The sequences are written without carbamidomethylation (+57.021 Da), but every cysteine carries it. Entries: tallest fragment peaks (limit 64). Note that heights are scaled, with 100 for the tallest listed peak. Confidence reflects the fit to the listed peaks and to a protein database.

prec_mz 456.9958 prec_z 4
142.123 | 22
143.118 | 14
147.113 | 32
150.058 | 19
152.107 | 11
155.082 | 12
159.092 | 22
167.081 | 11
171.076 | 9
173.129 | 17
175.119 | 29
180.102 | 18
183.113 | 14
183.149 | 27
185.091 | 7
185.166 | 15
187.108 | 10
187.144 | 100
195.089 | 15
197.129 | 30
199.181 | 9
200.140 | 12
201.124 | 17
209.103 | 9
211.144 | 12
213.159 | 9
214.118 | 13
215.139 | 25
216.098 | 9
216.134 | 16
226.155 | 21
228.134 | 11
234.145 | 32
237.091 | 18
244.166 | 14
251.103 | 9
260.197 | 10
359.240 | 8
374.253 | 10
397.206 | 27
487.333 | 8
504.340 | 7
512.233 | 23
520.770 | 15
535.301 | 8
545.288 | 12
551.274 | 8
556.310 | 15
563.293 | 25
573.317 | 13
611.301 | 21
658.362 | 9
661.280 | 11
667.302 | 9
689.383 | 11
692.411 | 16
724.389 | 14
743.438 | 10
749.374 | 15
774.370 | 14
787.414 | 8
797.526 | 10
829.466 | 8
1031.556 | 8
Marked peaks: 147.113 is y1 +K, 234.145 is y2 +S, 397.206 is y3 +Y, 512.233 is y4 +D, 611.301 is y5 +V, 724.389 is y6 +L, 1031.556 is y9 +GHI, 749.374 is y13++, 215.139 is b2 +LT, 216.134 is y2-H2O, 197.129 is b2-H2O, 787.414 is b14-H2O++, 187.144 is a2
Proposed peptide: LTLNTNHGHILVDYSK, 0.99
Molecular formula: C81H129N23O25
Calculated monoisotopic mass: 1823.9530 Da
Matched intensity: 34%
Cleavages seen: 9 of 15
Species: Equus caballus
Neutral mass: 1823.954 Da

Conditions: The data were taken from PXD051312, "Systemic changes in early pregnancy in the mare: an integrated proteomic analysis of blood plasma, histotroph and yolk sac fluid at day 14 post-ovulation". The sample material stems from Equus caballus. Digestion protease: trypsin. Fragmentation = HCD.